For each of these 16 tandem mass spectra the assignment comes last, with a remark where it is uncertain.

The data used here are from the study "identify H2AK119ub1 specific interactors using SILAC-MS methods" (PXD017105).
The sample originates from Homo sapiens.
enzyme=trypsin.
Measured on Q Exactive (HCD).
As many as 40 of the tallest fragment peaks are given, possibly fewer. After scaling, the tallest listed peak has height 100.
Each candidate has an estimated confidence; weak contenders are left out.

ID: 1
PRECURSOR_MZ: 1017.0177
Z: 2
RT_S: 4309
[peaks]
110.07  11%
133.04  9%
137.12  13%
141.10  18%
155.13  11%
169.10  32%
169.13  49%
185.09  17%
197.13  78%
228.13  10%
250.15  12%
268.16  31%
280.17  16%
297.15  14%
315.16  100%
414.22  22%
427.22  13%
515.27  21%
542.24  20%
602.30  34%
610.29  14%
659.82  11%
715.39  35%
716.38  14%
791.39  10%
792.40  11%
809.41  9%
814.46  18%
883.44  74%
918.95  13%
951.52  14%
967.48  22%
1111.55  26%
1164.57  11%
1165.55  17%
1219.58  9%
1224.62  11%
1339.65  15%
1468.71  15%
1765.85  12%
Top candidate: VPAPSIEDIC(cam)HVLSTVC(cam)K(+8) [high, 99%]
PTMs: carbamidomethylation on C10, carbamidomethylation on C17 and a heavy SILAC label on K18
Explained intensity: 91%
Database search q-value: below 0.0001
Species: Homo sapiens
Precursor neutral mass: 2032.021 Da
Identified fragments:
155.13 y1
315.16 y2
414.22 y3
515.27 y4
602.30 y5
715.39 y6
814.46 y7
951.52 y8
1111.55 y9
1224.62 y10
1339.65 y11
1468.71 y12
791.39 y13++
1765.85 y15
883.44 y15++
918.95 y16++
967.48 y17++
197.13 b2
268.16 b3
809.41 b8
1219.58 b11
610.29 b11++
659.82 b12++
137.12 y1-H2O
297.15 y2-H2O
250.15 b3-H2O
169.13 a2
141.10 internal PA-CO
169.10 internal PA
185.09 internal PS
427.22 internal PSIE
542.24 internal PSIED
110.07 H immonium
133.04 C(cam) immonium

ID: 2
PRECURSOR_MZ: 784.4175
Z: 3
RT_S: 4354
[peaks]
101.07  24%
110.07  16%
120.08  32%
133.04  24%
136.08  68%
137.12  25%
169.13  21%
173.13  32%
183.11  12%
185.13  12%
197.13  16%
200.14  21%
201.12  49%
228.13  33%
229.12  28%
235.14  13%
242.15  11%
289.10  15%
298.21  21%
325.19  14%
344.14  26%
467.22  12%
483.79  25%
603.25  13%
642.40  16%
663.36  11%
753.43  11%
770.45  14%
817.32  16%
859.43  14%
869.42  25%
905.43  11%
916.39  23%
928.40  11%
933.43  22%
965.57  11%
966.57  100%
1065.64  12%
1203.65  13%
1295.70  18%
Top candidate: LSC(cam)QNLGAVLDDVPVQGFFK(+8)K(+8) [fairly high, 90%]
PTMs: carbamidomethylation on C3, a heavy SILAC label on K20 and a heavy SILAC label on K21
Explained intensity: 54%
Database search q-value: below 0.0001
Species: Homo sapiens
Precursor neutral mass: 2350.231 Da
Identified fragments:
642.40 y5
770.45 y6
966.57 y8
483.79 y8++
1065.64 y9
1295.70 y11
201.12 b2
603.25 b5
137.12 y1-H2O
183.11 b2-H2O
173.13 a2
228.13 internal GAV
242.15 internal LGA
325.19 internal PVQ
344.14 internal LDD
101.07 Q immonium
120.08 F immonium
133.04 C(cam) immonium

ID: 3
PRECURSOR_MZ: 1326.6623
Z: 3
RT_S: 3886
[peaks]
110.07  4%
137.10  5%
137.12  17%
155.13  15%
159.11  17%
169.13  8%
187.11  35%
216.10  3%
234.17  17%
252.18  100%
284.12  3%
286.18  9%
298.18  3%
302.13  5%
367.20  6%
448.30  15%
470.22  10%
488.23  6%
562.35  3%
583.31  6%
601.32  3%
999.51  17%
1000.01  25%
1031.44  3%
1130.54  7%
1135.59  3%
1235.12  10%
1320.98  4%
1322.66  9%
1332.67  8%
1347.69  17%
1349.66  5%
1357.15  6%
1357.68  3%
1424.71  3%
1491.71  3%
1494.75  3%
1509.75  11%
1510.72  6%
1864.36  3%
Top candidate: SVVSDLEADDVK(+8)GSVPLSSSPPATHFPDETEITNPVPK(+8) [fairly high, 90%]
PTMs: a heavy SILAC label on K12 and a heavy SILAC label on K38
Explained intensity: 83%
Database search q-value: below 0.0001
Species: Homo sapiens
Precursor neutral mass: 3976.965 Da
Identified fragments:
155.13 y1
252.18 y2
448.30 y4
562.35 y5
1347.69 y12
1494.75 y13
999.51 y18++
1235.12 y23++
187.11 b2
286.18 b3
488.23 b5
601.32 b6
1509.75 b15
137.12 y1-H2O
234.17 y2-H2O
470.22 b5-H2O
583.31 b6-H2O
159.11 a2
1320.98 p-NH3+++
216.10 internal TN
284.12 internal VSD-H2O
298.18 internal PLS
302.13 internal VSD
367.20 internal PPAT
110.07 H immonium
1000.01 y18++ 13C

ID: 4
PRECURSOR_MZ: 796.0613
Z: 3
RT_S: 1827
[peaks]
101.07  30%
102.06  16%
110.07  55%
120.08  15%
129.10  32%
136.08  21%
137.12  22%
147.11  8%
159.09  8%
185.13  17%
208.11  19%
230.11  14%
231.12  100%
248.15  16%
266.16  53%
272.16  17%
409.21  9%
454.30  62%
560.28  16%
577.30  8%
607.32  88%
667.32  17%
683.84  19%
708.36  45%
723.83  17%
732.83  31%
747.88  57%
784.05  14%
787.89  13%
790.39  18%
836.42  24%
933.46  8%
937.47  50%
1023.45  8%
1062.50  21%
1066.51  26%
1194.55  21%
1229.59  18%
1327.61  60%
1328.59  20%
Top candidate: QPISC(cam)VK(+8)EEIQETQTPTHSR(+10) [fairly high, 90%]
PTMs: carbamidomethylation on C5, a heavy SILAC label on K7 and a heavy SILAC label on R20
Explained intensity: 45%
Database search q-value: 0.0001
Species: Homo sapiens
Precursor neutral mass: 2385.162 Da
Identified fragments:
185.13 y1
272.16 y2
409.21 y3
607.32 y5
708.36 y6
836.42 y7
937.47 y8
1066.51 y9
1194.55 y10
208.11 b2-H2O
667.32 b6-H2O
933.46 b8-NH3
1062.50 b9-NH3
101.07 a1
790.39 p-NH3+++
230.11 internal TQ
102.06 E immonium
110.07 H immonium

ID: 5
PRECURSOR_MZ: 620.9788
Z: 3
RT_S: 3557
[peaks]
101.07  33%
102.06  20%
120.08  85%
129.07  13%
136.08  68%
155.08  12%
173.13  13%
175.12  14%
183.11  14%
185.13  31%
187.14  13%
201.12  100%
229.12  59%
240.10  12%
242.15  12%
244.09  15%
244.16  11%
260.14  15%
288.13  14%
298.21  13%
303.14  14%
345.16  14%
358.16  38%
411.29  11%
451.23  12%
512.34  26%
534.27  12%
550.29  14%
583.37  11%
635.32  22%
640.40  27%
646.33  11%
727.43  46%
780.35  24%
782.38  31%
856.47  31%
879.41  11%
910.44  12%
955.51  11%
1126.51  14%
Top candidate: DLEIQDYQESGATLIR(+10) [high, 99%]
PTMs: a heavy SILAC label on R16
Explained intensity: 58%
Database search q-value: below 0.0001
Species: Homo sapiens
Precursor neutral mass: 1859.915 Da
Identified fragments:
185.13 y1
298.21 y2
411.29 y3
512.34 y4
583.37 y5
640.40 y6
727.43 y7
856.47 y8
229.12 b2
358.16 b3
201.12 a2
129.07 internal GA
242.15 internal IQ
244.09 internal QD
101.07 Q immonium
102.06 E immonium
136.08 Y immonium

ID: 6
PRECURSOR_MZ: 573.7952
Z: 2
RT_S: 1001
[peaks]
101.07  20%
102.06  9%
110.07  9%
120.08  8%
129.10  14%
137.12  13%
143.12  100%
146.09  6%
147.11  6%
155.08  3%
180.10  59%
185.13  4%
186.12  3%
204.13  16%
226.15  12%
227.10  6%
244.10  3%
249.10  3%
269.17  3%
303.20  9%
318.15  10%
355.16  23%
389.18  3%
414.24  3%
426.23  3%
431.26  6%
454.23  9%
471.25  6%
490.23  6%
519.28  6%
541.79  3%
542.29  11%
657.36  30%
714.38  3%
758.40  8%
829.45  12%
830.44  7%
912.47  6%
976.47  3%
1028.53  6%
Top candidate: (cam)-IM(ox)ATPEQVGK [fairly high, 90%]
PTMs: carbamidomethylation on the N-terminus and oxidation on M2
Explained intensity: 66%
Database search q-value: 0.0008
Species: Homo sapiens
Precursor neutral mass: 1145.576 Da
Identified fragments:
147.11 y1
204.13 y2
303.20 y3
431.26 y4
657.36 y6
758.40 y7
829.45 y8
976.47 y9
318.15 b2
389.18 b3
490.23 b4
129.10 y1-H2O
186.12 y2-H2O
414.24 y4-NH3
542.29 y5-H2O
426.23 b4-CH4SO
143.12 a1
541.79 p-CH4SO++
227.10 internal PE
355.16 internal PEQ
454.23 internal PEQV
101.07 Q immonium
102.06 E immonium

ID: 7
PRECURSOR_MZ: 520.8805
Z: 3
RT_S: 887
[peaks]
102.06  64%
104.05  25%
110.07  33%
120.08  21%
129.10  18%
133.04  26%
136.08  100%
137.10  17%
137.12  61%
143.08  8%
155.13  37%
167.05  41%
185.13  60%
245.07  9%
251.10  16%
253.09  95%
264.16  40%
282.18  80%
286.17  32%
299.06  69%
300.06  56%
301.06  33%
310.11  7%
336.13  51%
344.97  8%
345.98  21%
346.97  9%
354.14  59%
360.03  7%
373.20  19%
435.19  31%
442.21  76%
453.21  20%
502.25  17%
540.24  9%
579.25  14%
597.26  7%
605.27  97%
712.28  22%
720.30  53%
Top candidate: DHTVSGDEDYC(cam)PR(+10) [high, 99%]
PTMs: carbamidomethylation on C11 and a heavy SILAC label on R13
Explained intensity: 62%
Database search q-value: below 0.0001
Species: Homo sapiens
Precursor neutral mass: 1559.620 Da
Identified fragments:
185.13 y1
282.18 y2
442.21 y3
605.27 y4
720.30 y5
253.09 b2
354.14 b3
453.21 b4
540.24 b5
597.26 b6
712.28 b7
336.13 b3-H2O
435.19 b4-H2O
579.25 b6-H2O
245.07 internal DE
102.06 E immonium
110.07 H immonium
133.04 C(cam) immonium
136.08 Y immonium

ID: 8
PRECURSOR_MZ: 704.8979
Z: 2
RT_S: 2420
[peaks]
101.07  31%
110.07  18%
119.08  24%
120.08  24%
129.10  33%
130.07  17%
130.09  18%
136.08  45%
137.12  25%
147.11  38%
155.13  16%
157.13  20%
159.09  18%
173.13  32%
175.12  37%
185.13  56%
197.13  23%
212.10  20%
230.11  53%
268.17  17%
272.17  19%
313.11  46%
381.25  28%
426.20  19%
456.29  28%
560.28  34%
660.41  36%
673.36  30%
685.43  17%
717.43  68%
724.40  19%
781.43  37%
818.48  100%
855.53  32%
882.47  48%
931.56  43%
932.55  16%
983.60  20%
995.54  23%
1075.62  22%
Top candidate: LATQLTGPVM(ox)PVR(+10) [medium, 80%]
Precursor neutral mass: 1407.781 Da
Identified fragments:
381.25 y3
724.40 y6
781.43 y7
882.47 y8
185.13 b2
660.41 y6-CH4SO
717.43 y7-CH4SO
818.48 y8-CH4SO
931.56 y9-CH4SO
268.17 b3-H2O
157.13 a2
101.07 Q immonium

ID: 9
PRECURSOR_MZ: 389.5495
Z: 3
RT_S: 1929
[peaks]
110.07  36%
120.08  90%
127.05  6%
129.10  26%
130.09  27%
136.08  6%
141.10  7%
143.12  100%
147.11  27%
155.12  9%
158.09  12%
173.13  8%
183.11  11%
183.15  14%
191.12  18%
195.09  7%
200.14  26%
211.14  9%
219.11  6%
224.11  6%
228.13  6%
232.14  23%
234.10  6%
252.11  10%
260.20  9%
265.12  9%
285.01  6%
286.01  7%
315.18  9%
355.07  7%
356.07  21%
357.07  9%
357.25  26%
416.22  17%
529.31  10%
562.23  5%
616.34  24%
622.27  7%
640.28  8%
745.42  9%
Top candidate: (cam)-LGGHGPSFPLK [low, 40%] or LGGH(cam)GPSFPLK [very low, 25%]
The site of the modification is ambiguous.
Precursor neutral mass: 1165.627 Da
Identified fragments, taking the likeliest candidate:
147.11 y1
260.20 y2
357.25 y3
745.42 y7
228.13 b2
129.10 y1-H2O
130.09 y1-NH3
143.12 a1
200.14 a2
183.15 internal PL-CO
195.09 internal GH
211.14 internal PL
252.11 internal GGH
110.07 H immonium
120.08 F immonium

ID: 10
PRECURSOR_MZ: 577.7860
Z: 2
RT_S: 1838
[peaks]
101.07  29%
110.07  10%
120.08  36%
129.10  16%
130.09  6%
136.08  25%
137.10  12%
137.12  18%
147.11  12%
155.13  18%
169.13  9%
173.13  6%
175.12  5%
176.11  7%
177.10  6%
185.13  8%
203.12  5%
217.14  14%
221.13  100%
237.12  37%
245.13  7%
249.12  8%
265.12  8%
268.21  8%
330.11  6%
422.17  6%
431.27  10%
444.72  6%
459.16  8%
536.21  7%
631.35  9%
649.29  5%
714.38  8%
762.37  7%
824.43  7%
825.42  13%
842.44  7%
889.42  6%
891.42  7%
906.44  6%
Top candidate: TFQM(ox)AEYLK(+8) [high, 99%]
PTMs: oxidation on M4 and a heavy SILAC label on K9
Explained intensity: 54%
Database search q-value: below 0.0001
Species: Homo sapiens
Precursor neutral mass: 1153.557 Da
Identified fragments:
155.13 y1
268.21 y2
431.27 y3
631.35 y5
906.44 y7
249.12 b2
137.12 y1-H2O
842.44 y7-CH4SO
889.42 y7-NH3
444.72 y7-H2O++
221.13 a2
101.07 Q immonium
120.08 F immonium
136.08 Y immonium

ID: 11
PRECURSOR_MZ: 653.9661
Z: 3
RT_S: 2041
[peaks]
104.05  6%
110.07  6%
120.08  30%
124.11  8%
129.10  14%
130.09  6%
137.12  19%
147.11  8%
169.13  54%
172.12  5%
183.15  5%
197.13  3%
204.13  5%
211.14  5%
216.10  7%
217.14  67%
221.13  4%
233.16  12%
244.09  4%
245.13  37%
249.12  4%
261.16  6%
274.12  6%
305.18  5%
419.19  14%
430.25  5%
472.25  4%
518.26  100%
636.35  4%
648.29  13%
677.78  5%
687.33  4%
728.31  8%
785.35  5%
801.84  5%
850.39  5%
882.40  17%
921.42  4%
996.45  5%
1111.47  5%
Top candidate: IMLFTNEDNPHGND(cam)SAK [medium, 70%]
Precursor neutral mass: 1958.876 Da
Identified fragments:
147.11 y1
305.18 y3
648.29 y6
785.35 y7
882.40 y8
996.45 y9
1111.47 y10
677.78 y12++
728.31 y13++
801.84 y14++
245.13 b2
129.10 y1-H2O
130.09 y1-NH3
217.14 a2
216.10 internal TN
221.13 internal FT-CO
233.16 internal LF-CO
244.09 internal NE
249.12 internal FT
261.16 internal LF
104.05 M immonium
110.07 H immonium
120.08 F immonium

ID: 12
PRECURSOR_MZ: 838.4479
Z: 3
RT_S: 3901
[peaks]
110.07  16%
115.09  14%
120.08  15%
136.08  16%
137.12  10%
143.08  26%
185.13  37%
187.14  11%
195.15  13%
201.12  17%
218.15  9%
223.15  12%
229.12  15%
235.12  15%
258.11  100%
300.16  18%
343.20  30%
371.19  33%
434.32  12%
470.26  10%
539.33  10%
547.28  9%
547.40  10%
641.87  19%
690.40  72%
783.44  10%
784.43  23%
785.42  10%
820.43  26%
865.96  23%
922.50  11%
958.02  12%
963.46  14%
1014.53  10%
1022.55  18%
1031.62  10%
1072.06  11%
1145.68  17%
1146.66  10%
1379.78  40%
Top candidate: AADLVEALYGMPHNNQEIILK(+8)R(+10) [high, 99%]
PTMs: a heavy SILAC label on K21 and a heavy SILAC label on R22
Explained intensity: 80%
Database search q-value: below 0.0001
Precursor neutral mass: 2512.322 Da
Identified fragments:
185.13 y1
434.32 y3
547.40 y4
1031.62 y8
1145.68 y9
641.87 y10++
1379.78 y11
690.40 y11++
784.43 y13++
865.96 y14++
922.50 y15++
958.02 y16++
1022.55 y17++
1072.06 y18++
143.08 b2
258.11 b3
371.19 b4
470.26 b5
783.44 b8
115.09 a2
343.20 a4
201.12 internal DL-CO
229.12 internal DL
235.12 internal PH
300.16 internal ADL
110.07 H immonium
136.08 Y immonium

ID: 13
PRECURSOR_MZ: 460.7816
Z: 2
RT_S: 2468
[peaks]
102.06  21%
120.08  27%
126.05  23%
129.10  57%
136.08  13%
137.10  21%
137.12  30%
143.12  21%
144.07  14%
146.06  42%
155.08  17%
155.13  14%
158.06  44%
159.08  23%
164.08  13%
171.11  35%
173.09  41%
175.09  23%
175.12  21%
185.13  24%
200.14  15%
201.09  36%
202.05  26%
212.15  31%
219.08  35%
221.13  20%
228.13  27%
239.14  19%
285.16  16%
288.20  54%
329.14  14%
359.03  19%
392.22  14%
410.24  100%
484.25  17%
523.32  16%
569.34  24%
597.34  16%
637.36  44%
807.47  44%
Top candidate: IGLNLPAGR(+10) [fairly high, 95%]
PTMs: a heavy SILAC label on R9
Explained intensity: 27%
Precursor neutral mass: 919.549 Da
Identified fragments:
185.13 y1
410.24 y4
523.32 y5
637.36 y6
807.47 y8
171.11 b2
143.12 a2
285.16 internal GLN

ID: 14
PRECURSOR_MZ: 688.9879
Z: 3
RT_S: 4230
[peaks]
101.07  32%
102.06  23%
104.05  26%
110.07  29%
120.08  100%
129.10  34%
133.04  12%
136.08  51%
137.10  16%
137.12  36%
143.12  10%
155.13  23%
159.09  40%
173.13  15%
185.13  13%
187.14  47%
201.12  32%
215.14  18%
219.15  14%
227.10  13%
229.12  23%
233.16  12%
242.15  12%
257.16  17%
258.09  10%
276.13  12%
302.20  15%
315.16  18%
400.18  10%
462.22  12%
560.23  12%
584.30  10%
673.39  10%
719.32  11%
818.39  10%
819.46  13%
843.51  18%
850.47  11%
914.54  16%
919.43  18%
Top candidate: QVDPEFADMITVQEFC(cam)K(+8) [fairly high, 90%]
PTMs: carbamidomethylation on C16 and a heavy SILAC label on K17
Explained intensity: 39%
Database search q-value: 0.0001
Species: Homo sapiens
Precursor neutral mass: 2063.942 Da
Identified fragments:
155.13 y1
315.16 y2
462.22 y3
719.32 y5
818.39 y6
919.43 y7
137.12 y1-H2O
101.07 a1
560.23 internal PEFAD
102.06 E immonium
104.05 M immonium
120.08 F immonium
133.04 C(cam) immonium

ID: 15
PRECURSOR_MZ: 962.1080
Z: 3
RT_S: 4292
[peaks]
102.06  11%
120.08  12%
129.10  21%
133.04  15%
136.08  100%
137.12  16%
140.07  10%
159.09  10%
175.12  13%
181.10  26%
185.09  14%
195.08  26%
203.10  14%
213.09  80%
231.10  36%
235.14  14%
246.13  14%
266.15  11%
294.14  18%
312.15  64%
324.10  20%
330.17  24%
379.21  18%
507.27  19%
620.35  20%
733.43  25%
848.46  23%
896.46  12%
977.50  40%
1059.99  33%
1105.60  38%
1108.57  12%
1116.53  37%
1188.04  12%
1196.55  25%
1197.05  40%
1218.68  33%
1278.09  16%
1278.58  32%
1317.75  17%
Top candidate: ETVYC(cam)LN(-nh3)DDDETEVLKEDIIQGFR [medium, 70%]
Precursor neutral mass: 2883.302 Da
Identified fragments:
175.12 y1
379.21 y3
507.27 y4
620.35 y5
733.43 y6
848.46 y7
977.50 y8
1105.60 y9
1218.68 y10
1317.75 y11
896.46 y15++
1059.99 y18++
1116.53 y19++
1196.55 y20++
1278.09 y21++
231.10 b2
330.17 b3
1188.04 y20-NH3++
213.09 b2-H2O
312.15 b3-H2O
102.06 a1
203.10 a2
324.10 internal YC(cam)
120.08 F immonium
133.04 C(cam) immonium
136.08 Y immonium
1197.05 y20++ 13C

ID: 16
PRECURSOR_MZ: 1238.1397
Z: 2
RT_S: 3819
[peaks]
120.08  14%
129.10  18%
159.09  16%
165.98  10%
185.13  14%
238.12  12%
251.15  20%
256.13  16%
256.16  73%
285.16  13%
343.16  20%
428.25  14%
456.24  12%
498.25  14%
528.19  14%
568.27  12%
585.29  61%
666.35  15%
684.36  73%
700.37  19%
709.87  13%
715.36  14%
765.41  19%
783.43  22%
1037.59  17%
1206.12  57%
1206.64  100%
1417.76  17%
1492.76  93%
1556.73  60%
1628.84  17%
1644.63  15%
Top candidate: SPASIEVVK(+8)PM(ox)EAASAILSQADAR(+10) [fairly high, 90%]
PTMs: a heavy SILAC label on K9, oxidation on M11 and a heavy SILAC label on R24
Explained intensity: 49%
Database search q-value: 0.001
Species: Homo sapiens
Precursor neutral mass: 2474.265 Da
Identified fragments:
185.13 y1
256.16 y2
256.13 b3
343.16 b4
456.24 b5
585.29 b6
684.36 b7
783.43 b8
1492.76 y15-CH4SO
238.12 b3-H2O
666.35 b7-H2O
765.41 b8-H2O
428.25 a5